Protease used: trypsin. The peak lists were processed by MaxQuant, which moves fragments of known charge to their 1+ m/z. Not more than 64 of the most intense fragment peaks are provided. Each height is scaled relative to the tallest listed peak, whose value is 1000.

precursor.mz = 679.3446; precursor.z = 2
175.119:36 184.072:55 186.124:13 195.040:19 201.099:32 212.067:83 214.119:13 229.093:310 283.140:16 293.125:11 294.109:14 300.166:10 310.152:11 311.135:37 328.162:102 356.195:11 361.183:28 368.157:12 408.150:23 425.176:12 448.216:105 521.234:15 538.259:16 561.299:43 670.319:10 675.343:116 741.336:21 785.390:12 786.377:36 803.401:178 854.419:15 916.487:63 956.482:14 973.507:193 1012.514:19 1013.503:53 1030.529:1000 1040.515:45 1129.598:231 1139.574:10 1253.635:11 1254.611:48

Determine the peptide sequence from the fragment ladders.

At charge 2+, a precursor m/z of 679.3446 gives a neutral mass of 1356.675 Da.

From a start of water plus a proton (19.018), the y ions read from the C-terminal end:
y1 175.119: +156.101 = R
y ion 361.183: +186.064 = a gap, perhaps W, or A + D, or E + G
y ion 448.216: +87.033 = S
y ion 561.299: +113.083 = L/I
y ion 675.343: +114.044 = N
y ion 803.401: +128.058 = Q
y ion 916.487: +113.086 = L/I
y ion 973.507: +57.020 = G
y ion 1030.529: +57.022 = G
y ion 1129.598: +99.069 = V
Mass difference, last y ion to MH+: 228.08 = a gap, perhaps M + P, or N + N

The b-ion series, read from the N-terminus, with a start of 1.007 (one proton):
b2 229.093: +228.086 = a gap, perhaps M + P, or N + N
b3 328.162: +99.069 = V

From these steps alone: [228.086 Da]VGGLQNLS[186.064 Da]R. Any L could be I.

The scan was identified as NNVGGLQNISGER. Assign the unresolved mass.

NN weighs 228.086, for the gap of 228.086.
GE weighs 186.064, for the gap of 186.064.
Calculated mass 1356.675 Da; observed 1356.675 Da.

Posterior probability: 0.99
Fragment annotation: 175.12 y1 | 186.12 int. NV-CO | 201.10 a2 | 212.07 b2-NH3 | 214.12 int. NV | 229.09 b2 | 300.17 a3 | 310.15 b3-H2O | 311.14 b3-NH3 | 328.16 b3 | 356.20 int. LQN | 361.18 y3 | 368.16 b4-NH3 | 425.18 b5-NH3 | 448.22 y4 | 538.26 b6-NH3 | 561.30 y5 | 675.34 y6 | 785.39 y7-H2O | 786.38 y7-NH3 | 803.40 y7 | 916.49 y8 | 956.48 y9-NH3 | 973.51 y9 | 1012.51 y10-H2O | 1013.50 y10-NH3 | 1030.53 y10 | 1129.60 y11